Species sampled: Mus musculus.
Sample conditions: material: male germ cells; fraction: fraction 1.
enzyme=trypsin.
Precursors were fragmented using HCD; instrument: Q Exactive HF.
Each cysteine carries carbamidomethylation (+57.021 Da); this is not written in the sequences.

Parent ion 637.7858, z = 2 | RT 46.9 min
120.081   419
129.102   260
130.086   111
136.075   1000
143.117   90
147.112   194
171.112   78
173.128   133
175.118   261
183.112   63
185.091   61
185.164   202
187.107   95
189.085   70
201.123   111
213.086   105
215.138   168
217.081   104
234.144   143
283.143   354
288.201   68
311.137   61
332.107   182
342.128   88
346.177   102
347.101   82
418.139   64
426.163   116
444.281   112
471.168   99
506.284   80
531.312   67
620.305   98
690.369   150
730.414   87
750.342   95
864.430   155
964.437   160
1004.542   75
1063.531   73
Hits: {"YFDVCADAVSK": 0.99}
Formula: C56H83N13O19S
Intensity explained: 55%
Neutral mass: 1273.557 Da
Residues whose order the peaks leave open: Y1-F2, C5-V9
Fragment assignments:
120.081   419 [immonium F]
129.102   260 [y1-H2O+]
130.086   111 [y1-NH3+]
136.075   1000 [immonium Y]
143.117   90 [AV-CO internal]
147.112   194 [y1+]
171.112   78 [AV internal]
173.128   133 [unknown]
175.118   261 [unknown]
183.112   63 [unknown]
185.091   61 [unknown]
185.164   202 [unknown]
187.107   95 [VS internal]
189.085   70 [unknown]
201.123   111 [unknown]
213.086   105 [unknown]
215.138   168 [unknown]
217.081   104 [unknown]
234.144   143 [y2+]
283.143   354 [a2+]
288.201   68 [unknown]
311.137   61 [b2+]
332.107   182 [unknown]
342.128   88 [unknown]
346.177   102 [unknown]
347.101   82 [CAD internal]
418.139   64 [CADA internal]
426.163   116 [b3+]
444.281   112 [unknown]
471.168   99 [unknown]
506.284   80 [unknown]
531.312   67 [unknown]
620.305   98 [unknown]
690.369   150 [unknown]
730.414   87 [unknown]
750.342   95 [y7+]
864.430   155 [unknown]
964.437   160 [y9+]
1004.542   75 [unknown]
1063.531   73 [unknown]